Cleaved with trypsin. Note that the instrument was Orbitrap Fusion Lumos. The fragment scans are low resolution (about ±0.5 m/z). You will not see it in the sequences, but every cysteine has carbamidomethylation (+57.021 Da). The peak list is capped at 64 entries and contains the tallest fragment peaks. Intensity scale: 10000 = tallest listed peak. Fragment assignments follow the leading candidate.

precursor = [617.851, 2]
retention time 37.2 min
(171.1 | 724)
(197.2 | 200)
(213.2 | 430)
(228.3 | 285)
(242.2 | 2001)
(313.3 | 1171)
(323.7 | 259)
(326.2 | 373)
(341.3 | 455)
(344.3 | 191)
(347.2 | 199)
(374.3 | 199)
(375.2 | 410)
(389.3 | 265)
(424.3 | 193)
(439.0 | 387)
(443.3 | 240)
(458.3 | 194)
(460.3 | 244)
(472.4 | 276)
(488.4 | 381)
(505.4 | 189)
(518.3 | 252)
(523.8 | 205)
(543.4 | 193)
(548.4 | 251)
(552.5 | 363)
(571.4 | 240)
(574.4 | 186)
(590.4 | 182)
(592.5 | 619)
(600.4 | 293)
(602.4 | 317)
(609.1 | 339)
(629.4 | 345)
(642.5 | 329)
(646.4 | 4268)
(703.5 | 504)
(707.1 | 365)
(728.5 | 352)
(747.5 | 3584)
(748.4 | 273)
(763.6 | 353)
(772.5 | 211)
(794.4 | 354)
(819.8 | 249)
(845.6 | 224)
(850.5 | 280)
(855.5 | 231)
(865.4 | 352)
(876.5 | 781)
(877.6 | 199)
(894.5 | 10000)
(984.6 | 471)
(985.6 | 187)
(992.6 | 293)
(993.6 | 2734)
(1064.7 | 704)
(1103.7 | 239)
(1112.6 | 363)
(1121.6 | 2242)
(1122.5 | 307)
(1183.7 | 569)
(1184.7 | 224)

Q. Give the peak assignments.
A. 646.4 = y5, 747.5 = y6 +T, 894.5 = y7 +F, 993.6 = y8 +V, 1064.7 = y9 +A, 1121.6 = y10 +G, 171.1 = b2 +IG, 242.2 = b3 +A, 341.3 = b4 +V, 488.4 = b5 +F, 629.4 = y5-NH3, 876.5 = y7-H2O, 1103.7 = y10-H2O, 571.4 = b6-H2O, 313.3 = a4, 460.3 = a5, 748.4 = y6 isotope, 1122.5 = y10 isotope

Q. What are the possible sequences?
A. IGAVFTPLNFR
Probability: 0.99

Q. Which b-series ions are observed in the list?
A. b2, b3, b4 and b5.

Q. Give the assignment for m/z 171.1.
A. At m/z 171.1 the ion is b2, which denotes the first 2 residues (IG), charge 1+.